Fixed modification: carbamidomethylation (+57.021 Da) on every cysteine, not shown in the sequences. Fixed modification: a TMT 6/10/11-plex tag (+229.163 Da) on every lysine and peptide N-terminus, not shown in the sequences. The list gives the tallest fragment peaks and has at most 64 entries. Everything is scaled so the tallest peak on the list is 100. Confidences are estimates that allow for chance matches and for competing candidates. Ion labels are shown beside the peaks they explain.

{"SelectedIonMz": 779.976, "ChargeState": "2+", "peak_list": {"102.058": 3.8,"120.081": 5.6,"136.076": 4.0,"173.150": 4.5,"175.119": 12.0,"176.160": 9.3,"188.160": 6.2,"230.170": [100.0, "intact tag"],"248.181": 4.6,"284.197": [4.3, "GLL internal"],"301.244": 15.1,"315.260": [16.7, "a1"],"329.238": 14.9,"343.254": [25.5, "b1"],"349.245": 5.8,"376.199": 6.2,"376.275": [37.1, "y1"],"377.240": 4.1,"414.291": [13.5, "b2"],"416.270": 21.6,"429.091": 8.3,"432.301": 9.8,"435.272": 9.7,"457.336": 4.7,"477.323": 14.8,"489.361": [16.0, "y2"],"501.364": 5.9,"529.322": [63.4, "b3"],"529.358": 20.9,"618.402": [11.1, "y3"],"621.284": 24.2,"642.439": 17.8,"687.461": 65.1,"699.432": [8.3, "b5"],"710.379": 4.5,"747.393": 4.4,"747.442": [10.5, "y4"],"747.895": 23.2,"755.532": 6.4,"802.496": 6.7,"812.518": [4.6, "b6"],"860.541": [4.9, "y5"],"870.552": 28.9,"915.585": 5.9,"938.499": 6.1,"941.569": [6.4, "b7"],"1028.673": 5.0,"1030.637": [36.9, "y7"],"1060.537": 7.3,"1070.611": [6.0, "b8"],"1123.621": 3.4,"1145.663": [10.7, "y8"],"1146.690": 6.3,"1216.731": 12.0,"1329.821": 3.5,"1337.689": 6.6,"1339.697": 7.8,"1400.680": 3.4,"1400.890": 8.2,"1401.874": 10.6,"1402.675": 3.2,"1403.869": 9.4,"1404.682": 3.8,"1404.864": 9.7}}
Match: LAN[+0.9840]GLLEELK 0.99
Calculated mass: 1557.9384 Da | Matched intensity: 44% | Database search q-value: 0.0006 | Species: Rattus norvegicus | Neutral mass: 1557.937 Da

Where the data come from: This sample is of Rattus norvegicus origin. Recorded for this sample: strain: INS-1E; material: cell lysate; medium: Krebs-Ringer bicarbonate HEPES buffer; multiplexed conditions: high glucose 16.7 mM and low glucose 2.5 mM at 5, 30 and 60 min. The sample was digested using trypsin. Note that the instrument was LTQ Orbitrap Elite.